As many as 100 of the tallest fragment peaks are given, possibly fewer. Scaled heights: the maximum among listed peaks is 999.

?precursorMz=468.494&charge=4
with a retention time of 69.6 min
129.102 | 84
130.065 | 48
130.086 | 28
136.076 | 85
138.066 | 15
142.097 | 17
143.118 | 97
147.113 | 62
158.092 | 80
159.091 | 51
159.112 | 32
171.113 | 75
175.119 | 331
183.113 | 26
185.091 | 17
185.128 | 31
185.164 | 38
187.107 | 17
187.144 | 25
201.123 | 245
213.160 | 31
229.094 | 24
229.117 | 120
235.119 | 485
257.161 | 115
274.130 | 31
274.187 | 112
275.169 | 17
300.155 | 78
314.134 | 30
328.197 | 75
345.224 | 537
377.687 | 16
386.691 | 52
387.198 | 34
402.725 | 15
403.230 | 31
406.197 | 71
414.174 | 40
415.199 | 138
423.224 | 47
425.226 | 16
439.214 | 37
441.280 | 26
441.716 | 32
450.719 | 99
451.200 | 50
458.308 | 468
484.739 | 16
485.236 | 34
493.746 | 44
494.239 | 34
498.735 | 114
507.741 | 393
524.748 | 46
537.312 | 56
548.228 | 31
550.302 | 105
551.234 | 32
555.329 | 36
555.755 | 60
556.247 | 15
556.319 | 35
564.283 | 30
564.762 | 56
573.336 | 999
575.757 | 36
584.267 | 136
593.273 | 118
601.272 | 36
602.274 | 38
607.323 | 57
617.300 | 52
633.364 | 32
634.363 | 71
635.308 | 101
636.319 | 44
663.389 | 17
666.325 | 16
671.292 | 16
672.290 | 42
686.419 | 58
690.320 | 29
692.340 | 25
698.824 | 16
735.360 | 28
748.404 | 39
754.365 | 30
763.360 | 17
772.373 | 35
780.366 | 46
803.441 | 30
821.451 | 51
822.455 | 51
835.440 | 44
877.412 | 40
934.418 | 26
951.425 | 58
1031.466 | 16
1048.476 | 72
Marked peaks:
* 573.336 = y(5)+
* 345.224 = y(3)+
* 235.119 = b(2)+
* 458.308 = y(4)+
* 507.741 = b(10)++
* 175.119 = y(1)+
* 201.123 = LD-CO internal
* 415.199 = b(8)++
* 584.267 = b(12)-H2O++
* 229.117 = LD internal
* 593.273 = b(12)++
* 257.161 = y(2)-NH3+
* 498.735 = b(10)-H2O++
* 274.187 = y(2)+
* 550.302 = y(11)++
* 450.719 = b(9)++
* 143.118 = GL-CO internal
* 158.092 = y(1)-NH3+
* 300.155 = DIA internal
* 328.197 = y(3)-NH3+
* 171.113 = GL internal
* 406.197 = b(8)-H2O++
* 555.755 = b(11)-H2O++
* 686.419 = y(6)+
* 564.762 = b(11)++
* 386.691 = b(7)++
* 617.300 = b(6)-H2O+
* 555.329 = y(5)-H2O+
* 772.373 = b(7)+
* 441.716 = b(9)-H2O++
* 185.128 = LA internal
* 314.134 = PSE internal
* 754.365 = b(7)-H2O+
* 564.283 = b(5)+
* 441.280 = y(4)-NH3+
* 229.094 = NN internal
* 185.091 = PS internal
* 377.687 = b(7)-H2O++
* 556.247 = b(11)-NH3++
Putative peptide: HPSELAHGANNGLDIAVR
Assignment confidence: very strong
Lower-ranked matches: none
Molecular formula: C79H127N27O26 | Calculated monoisotopic mass: 1869.9446 Da | Share of listed intensity explained: 71% | Bond coverage: 13 of 17 | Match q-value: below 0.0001 | Precursor neutral mass: 1869.947 Da | Order not fixed by the main ion series: H1-P2, S3-L5, A6-H7

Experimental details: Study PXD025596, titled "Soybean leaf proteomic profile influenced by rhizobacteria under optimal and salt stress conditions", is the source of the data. Sample source (organism): Glycine max. Conditions of this sample: material: leaf; setting: growth chamber, vermiculite; time: 28 days after planting. Proteolytic enzyme: trypsin. Data were collected on Q Exactive HF.